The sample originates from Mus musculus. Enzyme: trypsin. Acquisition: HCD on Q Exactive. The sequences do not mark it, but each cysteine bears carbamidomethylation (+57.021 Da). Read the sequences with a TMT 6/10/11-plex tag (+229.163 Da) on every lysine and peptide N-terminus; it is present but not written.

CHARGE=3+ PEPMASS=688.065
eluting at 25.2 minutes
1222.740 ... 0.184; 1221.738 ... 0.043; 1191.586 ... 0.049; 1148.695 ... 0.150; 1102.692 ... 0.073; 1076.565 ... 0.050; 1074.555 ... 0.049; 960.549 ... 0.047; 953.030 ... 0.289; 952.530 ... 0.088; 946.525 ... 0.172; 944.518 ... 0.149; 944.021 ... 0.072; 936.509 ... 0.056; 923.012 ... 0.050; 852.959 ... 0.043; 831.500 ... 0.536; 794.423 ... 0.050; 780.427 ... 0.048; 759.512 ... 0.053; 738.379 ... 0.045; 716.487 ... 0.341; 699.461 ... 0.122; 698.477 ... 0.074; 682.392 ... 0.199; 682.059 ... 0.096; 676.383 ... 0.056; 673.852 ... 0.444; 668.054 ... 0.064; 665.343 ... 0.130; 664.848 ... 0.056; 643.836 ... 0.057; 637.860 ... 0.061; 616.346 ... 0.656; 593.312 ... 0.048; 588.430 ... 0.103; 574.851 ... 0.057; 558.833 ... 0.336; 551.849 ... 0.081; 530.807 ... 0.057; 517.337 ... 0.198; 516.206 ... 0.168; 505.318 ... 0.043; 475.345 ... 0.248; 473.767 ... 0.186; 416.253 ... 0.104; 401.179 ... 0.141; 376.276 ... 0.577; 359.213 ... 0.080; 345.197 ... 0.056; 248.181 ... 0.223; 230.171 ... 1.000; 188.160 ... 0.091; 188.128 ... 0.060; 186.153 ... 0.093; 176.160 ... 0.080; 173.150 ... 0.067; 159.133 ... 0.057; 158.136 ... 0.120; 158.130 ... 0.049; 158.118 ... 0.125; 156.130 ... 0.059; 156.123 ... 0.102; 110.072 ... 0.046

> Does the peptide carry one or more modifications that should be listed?
No.

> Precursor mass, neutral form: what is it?
2061.173 Da [(m/z − 1.00728) × 3].

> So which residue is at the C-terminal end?
K, that is, lysine.

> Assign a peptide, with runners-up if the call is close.
EKDDREDQLVK (prob. 99%)

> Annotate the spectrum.
230.171 -> tag ion; 359.213 -> b1; 376.276 -> y1; 401.179 -> int DRE; 416.253 -> b3^2; 473.767 -> b4^2; 475.345 -> y2; 516.206 -> int DDRE; 558.833 -> y7^2; 588.430 -> y3; 664.848 -> b7-18^2; 665.343 -> b7-17^2; 673.852 -> b7^2; 682.059 -> precursor-18^3; 682.392 -> precursor-17^3; 698.477 -> y4-18; 699.461 -> y4-17; 716.487 -> y4; 794.423 -> b9^2; 831.500 -> b3; 946.525 -> b4; 960.549 -> y6